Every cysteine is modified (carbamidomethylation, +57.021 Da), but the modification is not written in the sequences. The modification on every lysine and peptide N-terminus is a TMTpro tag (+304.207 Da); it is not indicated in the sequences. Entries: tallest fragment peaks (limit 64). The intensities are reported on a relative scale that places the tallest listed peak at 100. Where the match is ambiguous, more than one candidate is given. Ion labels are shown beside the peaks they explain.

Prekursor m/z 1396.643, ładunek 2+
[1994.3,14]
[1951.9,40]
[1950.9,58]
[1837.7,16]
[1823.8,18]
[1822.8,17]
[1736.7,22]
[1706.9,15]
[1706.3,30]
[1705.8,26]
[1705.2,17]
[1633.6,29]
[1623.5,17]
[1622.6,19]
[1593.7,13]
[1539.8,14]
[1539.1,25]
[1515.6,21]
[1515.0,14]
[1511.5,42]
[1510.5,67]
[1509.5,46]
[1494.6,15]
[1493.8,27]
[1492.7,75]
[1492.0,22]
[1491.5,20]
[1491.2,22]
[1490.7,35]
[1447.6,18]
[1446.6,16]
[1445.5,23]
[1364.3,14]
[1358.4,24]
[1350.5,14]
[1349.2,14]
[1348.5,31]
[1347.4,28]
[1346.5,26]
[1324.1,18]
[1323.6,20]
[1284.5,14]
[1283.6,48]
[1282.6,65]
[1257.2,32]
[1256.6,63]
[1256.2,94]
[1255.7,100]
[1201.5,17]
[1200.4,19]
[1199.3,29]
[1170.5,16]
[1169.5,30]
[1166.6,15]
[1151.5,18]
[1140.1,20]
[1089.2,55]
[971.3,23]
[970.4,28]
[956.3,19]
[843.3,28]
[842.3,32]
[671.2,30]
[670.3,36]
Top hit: no confident match

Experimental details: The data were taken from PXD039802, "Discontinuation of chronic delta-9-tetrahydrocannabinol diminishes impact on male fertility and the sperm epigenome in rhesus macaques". The sample derives from Macaca mulatta. Experimental condition: run type: fraction series; material: seminal fluid; mixed conditions: pre-THC, moderate THC, heavy THC and post-discontinuation samples plus pooled reference. The digesting enzyme was trypsin. Spectrometer: Orbitrap Fusion. The fragment scans are low resolution (about ±0.5 m/z).